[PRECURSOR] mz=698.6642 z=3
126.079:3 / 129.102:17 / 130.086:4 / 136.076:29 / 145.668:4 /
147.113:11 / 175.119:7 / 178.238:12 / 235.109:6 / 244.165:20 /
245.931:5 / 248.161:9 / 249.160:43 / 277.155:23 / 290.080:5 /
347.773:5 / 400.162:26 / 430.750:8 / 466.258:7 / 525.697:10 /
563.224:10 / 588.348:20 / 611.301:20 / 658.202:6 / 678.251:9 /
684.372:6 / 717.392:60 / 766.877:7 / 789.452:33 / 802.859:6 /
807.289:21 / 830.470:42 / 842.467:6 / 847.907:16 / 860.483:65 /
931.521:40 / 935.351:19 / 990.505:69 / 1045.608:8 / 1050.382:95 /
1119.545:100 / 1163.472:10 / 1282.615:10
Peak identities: 129.102 [y1-H2O]; 130.086 [y1-NH3]; 136.076 [imm. Y]; 147.113 [y1]; 235.109 [a2]; 248.161 [y2]; 400.162 [b3]; 430.750 [y8++]; 466.258 [y9++]; 525.697 [b8++]; 563.224 [b4]; 611.301 [y16+++]; 678.251 [b5]; 789.452 [y7]; 802.859 [b14++]; 807.289 [b6]; 842.467 [y8-H2O]; 847.907 [y15++]; 860.483 [y8]; 931.521 [y9]; 935.351 [b7]; 1050.382 [b8]; 1163.472 [b9]
Best candidate: DFHYN(+0.98)EQDLAAGKNEITK
Certainty: 98%
PTMs: deamidation on N5 | Elemental formula: C91H136N24O33 | Theoretical neutral mass: 2092.9702 Da | Share of listed intensity explained: 51% | Bonds covered: 13 of 17 | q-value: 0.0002 | From protein: V-type proton ATPase subunit C (LOC113503154, A0A7E5WKY2) | Location: 249-266 | Order not fixed by the main ion series: D1-F2, G12-N14, E15-I16

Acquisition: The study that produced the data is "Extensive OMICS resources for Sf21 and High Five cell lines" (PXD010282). The study's record names Spodoptera frugiperda and Trichoplusia ni. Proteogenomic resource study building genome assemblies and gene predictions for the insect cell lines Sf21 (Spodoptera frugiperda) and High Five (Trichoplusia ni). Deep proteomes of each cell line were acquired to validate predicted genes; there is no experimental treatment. Recorded for this sample: strain: High Five; material: cells; extract: tryptic peptides, high pH reversed-phase prefractionated; method: MaxQuant Andromeda peak list, HCD FTMS. Proteolysis was carried out with trypsin. Processing: isotope clusters collapsed and converted to charge 1; other peaks left as measured.